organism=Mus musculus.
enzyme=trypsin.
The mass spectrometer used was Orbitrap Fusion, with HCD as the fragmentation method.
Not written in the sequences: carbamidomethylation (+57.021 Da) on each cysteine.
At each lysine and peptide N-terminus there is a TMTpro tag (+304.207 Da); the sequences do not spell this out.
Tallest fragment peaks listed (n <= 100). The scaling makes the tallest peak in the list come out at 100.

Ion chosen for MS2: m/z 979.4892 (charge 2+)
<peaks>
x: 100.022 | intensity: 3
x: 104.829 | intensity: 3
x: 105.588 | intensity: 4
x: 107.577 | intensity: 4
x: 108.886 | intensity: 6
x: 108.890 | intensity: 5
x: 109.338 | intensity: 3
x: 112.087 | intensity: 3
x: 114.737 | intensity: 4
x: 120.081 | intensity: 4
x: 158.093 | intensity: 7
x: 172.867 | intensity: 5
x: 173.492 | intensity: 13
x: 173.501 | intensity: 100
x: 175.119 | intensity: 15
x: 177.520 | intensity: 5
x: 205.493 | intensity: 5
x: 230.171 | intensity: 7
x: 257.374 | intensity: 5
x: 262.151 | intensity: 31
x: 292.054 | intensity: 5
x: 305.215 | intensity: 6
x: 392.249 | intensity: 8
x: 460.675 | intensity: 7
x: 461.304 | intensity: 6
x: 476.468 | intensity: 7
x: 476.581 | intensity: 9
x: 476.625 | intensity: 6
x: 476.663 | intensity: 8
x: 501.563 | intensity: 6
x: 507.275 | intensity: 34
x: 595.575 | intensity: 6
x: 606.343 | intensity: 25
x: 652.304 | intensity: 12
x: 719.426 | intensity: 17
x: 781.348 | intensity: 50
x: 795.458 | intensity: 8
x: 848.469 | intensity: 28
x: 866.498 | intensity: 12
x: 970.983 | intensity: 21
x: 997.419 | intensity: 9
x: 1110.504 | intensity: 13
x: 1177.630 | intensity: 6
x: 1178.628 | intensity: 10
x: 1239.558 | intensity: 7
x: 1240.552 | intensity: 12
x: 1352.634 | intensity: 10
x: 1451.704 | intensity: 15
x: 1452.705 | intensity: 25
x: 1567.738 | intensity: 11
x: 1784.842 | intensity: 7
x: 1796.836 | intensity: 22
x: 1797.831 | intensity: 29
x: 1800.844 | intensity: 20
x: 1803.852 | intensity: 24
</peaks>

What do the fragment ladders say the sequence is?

Taking the precursor at m/z 979.4892 with its charge of 2+, we get a neutral mass of 1956.964 Da.

y ladder, read from the C-terminal end, beginning with water plus a proton (19.018):
y1 175.119: +156.101 = R
y2 262.151: +87.032 = S
y 652.304: +390.153 = a gap of unknown composition
y 781.348: +129.044 = E
y 997.419: +216.071 = a gap that could be D + T, or E + S
y 1110.504: +113.085 = L/I
y 1239.558: +129.054 = E
y 1352.634: +113.076 = L/I
y 1451.704: +99.070 = V
The last y ion falls 506.27 short of MH+, which corresponds to a gap that could be A + M, or D + S, after taking off the terminal +304.21

Take a proton (1.007) as the start and read the b series from the N-terminus:
b1 392.249: +391.242 = S with the terminal +304.21
b2 507.275: +115.026 = D
b3 606.343: +99.068 = V
b4 719.426: +113.083 = L/I
b5 848.469: +129.043 = E
b 1177.630: +329.161 = a gap of unknown composition

So far the sequence reads SDVLEL[216.071]E[390.153]SR, with masses in place of the unread parts. L = Leu or Ile.

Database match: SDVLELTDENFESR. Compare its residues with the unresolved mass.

The gap of 216.071 is TD, calculated 216.075.
The gap of 390.153 is NFE, calculated 390.154.
Peptide mass: 1956.960 Da (calculated).

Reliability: 0.99
Ion assignments: 112.087: imm. R-NH3, 120.081: imm. F, 158.093: y1-NH3, 175.119: y1, 262.151: y2, 305.215: tag ion, 392.249: b1, 507.275: b2, 606.343: b3, 652.304: y5, 719.426: b4, 781.348: y6, 848.469: b5, 970.983: parent-NH3++, 997.419: y8, 1110.504: y9, 1177.630: b8, 1239.558: y10, 1352.634: y11, 1451.704: y12, 1452.705: y12 isotope